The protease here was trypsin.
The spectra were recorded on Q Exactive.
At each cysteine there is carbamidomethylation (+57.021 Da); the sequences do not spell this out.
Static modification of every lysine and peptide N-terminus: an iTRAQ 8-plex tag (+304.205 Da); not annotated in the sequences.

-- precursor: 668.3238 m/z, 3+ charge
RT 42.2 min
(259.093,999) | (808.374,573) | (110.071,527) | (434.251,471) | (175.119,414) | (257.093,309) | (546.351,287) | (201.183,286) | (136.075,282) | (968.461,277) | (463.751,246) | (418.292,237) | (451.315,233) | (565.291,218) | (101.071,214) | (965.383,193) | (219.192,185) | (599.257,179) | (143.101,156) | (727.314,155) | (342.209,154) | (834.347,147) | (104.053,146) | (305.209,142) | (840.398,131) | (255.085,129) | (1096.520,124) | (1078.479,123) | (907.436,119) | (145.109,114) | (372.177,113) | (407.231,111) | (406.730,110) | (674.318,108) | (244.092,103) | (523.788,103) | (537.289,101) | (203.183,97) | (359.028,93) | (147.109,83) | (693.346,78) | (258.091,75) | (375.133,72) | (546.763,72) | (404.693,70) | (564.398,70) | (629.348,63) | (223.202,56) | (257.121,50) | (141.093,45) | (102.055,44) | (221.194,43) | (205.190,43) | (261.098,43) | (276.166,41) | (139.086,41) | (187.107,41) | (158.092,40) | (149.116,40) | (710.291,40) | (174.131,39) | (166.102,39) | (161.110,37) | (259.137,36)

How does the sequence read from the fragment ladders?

The neutral mass calculated from the precursor m/z 668.3238 and charge 3+ is 2001.950 Da.

Starting from water plus a proton (19.018), the y series reads from the C-terminus:
y1 175.119: +156.101 = R
y2 276.166: +101.047 = T
y4 599.257: +323.091 = possibly C(+57.02) + Y
y5 727.314: +128.057 = Q
y6 840.398: +113.084 = L/I
y? 968.461: +128.063 = possibly Q, or A + G
y? 1096.520: +128.059 = Q
The gap from the last y ion to the whole peptide (MH+) is 906.44, which corresponds to a stretch that the mass alone does not identify

b series, reading in from the N-terminus, initial value a proton (1.007):
b1 434.251: +433.244 = E with the terminal +304.21
b2 565.291: +131.040 = M
b3 693.346: +128.055 = Q
b4 808.374: +115.028 = D
b5 907.436: +99.062 = V

Combined: EMQDVQ<gap 128.063>LQ<gap 323.091>TR. These steps give only the mass of each gap. Leu and Ile weigh the same, so both are written L.

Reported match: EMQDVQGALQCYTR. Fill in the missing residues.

- GA: calculated 128.059, observed 128.063
- C(cam)Y: calculated 323.094, observed 323.091
The peptide's calculated mass is 2001.956 Da.

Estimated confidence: firm
Fragment matches:
ion	m/z
b4	808.37
b1	434.25
y1	175.12
imm(Y)	136.08
y8	968.46
b2	565.29
imm(Q)	101.07
y4	599.26
y5	727.31
imm(M)	104.05
intact tag	305.21
y6	840.40
y9	1096.52
b5	907.44
a2	537.29
b3	693.35
int(MQD)	375.13
int(QGA)	257.12
imm(E)	102.06
y2	276.17
y1-NH3	158.09
y5-NH3	710.29
y2-NH3	259.14